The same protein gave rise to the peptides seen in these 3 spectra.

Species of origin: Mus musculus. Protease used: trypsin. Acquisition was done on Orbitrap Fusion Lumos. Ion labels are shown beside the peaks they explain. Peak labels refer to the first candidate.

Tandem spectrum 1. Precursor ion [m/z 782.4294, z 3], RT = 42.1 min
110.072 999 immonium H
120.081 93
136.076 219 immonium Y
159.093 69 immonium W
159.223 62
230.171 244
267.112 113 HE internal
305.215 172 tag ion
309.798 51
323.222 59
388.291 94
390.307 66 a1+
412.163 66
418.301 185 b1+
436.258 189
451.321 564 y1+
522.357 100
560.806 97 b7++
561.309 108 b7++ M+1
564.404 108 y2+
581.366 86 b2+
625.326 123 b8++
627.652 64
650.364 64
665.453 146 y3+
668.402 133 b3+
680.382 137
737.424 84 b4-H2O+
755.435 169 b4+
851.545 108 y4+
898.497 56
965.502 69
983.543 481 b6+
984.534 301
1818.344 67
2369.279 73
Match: [+304.2071]-LYSSIDHEGSTWTIK[+304.2071]
Probability: 99%

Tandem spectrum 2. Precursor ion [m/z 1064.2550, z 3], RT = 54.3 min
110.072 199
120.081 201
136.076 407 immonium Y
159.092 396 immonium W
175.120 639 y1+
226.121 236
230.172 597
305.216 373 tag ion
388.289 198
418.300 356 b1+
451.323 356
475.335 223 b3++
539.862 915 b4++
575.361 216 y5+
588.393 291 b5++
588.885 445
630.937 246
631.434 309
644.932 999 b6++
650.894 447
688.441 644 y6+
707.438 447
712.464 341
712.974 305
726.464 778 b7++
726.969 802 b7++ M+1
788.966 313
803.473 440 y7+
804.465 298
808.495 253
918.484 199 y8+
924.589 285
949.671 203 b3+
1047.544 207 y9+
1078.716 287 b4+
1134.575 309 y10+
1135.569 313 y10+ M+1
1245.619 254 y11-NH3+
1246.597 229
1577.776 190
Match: [+304.2071]-IK[+304.2071]VEPLYYWQQSEDDLTVTVR
Probability: 99%

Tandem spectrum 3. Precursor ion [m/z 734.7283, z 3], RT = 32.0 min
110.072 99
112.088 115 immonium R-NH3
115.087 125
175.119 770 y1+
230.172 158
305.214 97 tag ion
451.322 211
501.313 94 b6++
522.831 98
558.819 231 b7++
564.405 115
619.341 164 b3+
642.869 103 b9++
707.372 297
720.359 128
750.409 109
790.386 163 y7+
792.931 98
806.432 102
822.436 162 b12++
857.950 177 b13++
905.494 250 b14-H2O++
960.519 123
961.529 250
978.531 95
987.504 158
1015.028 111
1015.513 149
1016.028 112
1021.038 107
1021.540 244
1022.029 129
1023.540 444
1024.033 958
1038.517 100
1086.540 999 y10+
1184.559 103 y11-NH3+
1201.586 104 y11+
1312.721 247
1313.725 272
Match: [+304.2071]-QGELLRDPAQC[+57.0215]AAIAER
Probability: 99%

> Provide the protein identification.
NudC domain-containing protein 1 (Nudcd1, Q6PIP5).

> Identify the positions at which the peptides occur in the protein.
IKVEPLYYWQQSEDDLTVTVR (271-291), LYSSIDHEGSTWTIK (324-338), QGELLRDPAQCAAIAER (365-381).

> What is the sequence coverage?
53 of 582 residues covered (9%).